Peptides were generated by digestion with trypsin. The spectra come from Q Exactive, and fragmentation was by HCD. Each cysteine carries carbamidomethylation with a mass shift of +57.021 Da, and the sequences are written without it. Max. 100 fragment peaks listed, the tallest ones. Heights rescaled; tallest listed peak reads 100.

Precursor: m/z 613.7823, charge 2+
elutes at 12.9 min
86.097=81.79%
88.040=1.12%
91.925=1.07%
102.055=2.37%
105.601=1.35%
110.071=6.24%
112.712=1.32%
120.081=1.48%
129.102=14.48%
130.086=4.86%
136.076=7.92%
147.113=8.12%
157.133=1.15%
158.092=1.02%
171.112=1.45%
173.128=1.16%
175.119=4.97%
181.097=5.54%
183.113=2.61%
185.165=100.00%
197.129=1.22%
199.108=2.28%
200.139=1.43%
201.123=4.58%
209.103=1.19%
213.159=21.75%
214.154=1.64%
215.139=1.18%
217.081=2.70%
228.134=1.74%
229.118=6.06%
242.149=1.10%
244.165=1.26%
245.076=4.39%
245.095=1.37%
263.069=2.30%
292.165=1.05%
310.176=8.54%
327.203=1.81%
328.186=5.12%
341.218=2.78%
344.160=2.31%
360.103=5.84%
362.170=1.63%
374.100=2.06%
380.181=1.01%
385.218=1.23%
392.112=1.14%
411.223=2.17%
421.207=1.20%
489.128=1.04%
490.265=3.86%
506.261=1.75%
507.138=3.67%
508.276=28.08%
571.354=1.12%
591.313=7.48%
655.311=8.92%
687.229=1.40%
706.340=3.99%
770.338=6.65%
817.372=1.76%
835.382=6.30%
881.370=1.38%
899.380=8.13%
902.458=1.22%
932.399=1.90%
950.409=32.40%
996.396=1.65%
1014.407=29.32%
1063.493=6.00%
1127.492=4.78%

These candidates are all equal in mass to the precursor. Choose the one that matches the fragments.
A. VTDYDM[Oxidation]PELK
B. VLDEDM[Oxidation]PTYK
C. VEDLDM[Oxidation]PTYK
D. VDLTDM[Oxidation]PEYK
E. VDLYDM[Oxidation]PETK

B
b and y ions that find a matching peak: 3 for A, 11 for B, 8 for C, 5 for D and 4 for E.

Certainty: almost certain
Peak labels:
- 86.097: imm(L/I)
- 88.040: imm(D)
- 102.055: imm(E)
- 129.102: y1-H2O
- 130.086: y1-NH3
- 136.076: imm(Y)
- 147.113: y1
- 171.112: int(PT-CO)
- 181.097: int(PT-H2O)
- 185.165: a2
- 199.108: int(PT)
- 201.123: int(LD-CO)
- 213.159: b2
- 217.081: int(DE-CO)
- 229.118: int(LD)
- 245.076: int(DE)
- 245.095: int(M[Oxidation]P)
- 263.069: int(DM[Oxidation])
- 292.165: y2-H2O
- 310.176: y2
- 328.186: b3
- 344.160: int(PTY-H2O)
- 360.103: int(DED)
- 362.170: int(PTY)
- 374.100: int(EDM[Oxidation]-H2O)
- 392.112: int(EDM[Oxidation])
- 411.223: y3
- 490.265: y4-H2O
- 507.138: int(DEDM[Oxidation])
- 508.276: y4
- 591.313: y5-CH4SO
- 655.311: y5
- 706.340: y6-CH4SO
- 770.338: y6
- 835.382: y7-CH4SO
- 881.370: y7-H2O
- 899.380: y7
- 950.409: y8-CH4SO
- 996.396: y8-H2O
- 1014.407: y8
- 1063.493: y9-CH4SO
- 1127.492: y9